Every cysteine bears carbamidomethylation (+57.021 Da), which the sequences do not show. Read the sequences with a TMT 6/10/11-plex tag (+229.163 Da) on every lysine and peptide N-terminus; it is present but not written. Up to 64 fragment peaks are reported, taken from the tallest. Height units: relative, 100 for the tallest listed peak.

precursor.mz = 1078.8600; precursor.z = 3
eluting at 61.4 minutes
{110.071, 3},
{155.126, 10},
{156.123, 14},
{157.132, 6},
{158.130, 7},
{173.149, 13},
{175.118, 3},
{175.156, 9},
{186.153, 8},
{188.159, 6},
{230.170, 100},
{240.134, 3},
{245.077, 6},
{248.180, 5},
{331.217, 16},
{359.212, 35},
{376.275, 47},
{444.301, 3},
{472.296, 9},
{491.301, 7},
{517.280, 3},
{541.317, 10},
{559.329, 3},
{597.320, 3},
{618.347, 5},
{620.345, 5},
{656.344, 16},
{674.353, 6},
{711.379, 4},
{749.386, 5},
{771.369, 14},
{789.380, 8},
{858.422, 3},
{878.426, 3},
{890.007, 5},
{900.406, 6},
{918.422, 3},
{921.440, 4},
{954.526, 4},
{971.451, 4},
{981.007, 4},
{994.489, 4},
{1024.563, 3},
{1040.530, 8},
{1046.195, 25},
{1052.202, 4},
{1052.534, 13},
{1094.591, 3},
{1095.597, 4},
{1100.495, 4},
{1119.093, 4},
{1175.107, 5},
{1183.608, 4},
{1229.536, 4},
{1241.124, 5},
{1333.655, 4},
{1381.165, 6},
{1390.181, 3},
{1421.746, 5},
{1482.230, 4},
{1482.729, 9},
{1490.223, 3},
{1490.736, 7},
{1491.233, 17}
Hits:
#1 EIS[+79.9663]DDEAEEEKGEKEEEDK: firm
Modified residues: phosphorylation on S3; Molecular formula: C121[13C]16H221N26[15N]4O56P; Precursor error: +1.8 ppm; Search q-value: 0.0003; Residues whose order the peaks leave open: S3-D4, A7-E9, G12-E13
Annotation: 376.275 (y1); 491.301 (y2); 620.345 (y3); 749.386 (y4); 878.426 (y5); 618.347 (y6²⁺); 1421.746 (y8); 711.379 (y8²⁺); 890.007 (y9²⁺); 954.526 (y10²⁺); 1119.093 (y13²⁺); 1183.608 (y14²⁺); 1241.124 (y15²⁺); 359.212 (b1); 472.296 (b2); 674.353 (y7-NH3²⁺); 541.317 (b3-H3PO4); 656.344 (b4-H3PO4); 771.369 (b5-H3PO4); 900.406 (b6-H3PO4); 971.451 (b7-H3PO4); 1100.495 (b8-H3PO4); 1229.536 (b9-H3PO4); 858.422 (b11-H3PO4²⁺); 1381.165 (b18-H3PO4²⁺); 331.217 (a1); 444.301 (a2); 1046.195 (p-H3PO4³⁺); 245.077 (internal DE); 230.170 (tag ion)

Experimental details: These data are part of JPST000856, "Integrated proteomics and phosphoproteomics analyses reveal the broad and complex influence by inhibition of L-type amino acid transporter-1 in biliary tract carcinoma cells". The specimen is from Homo sapiens. Conditions of this sample: strain: KKU-055; material: biliary tract cancer cells; extract: IMAC phosphopeptide enrichment. Digestion was done with trypsin. Recorded on Q Exactive.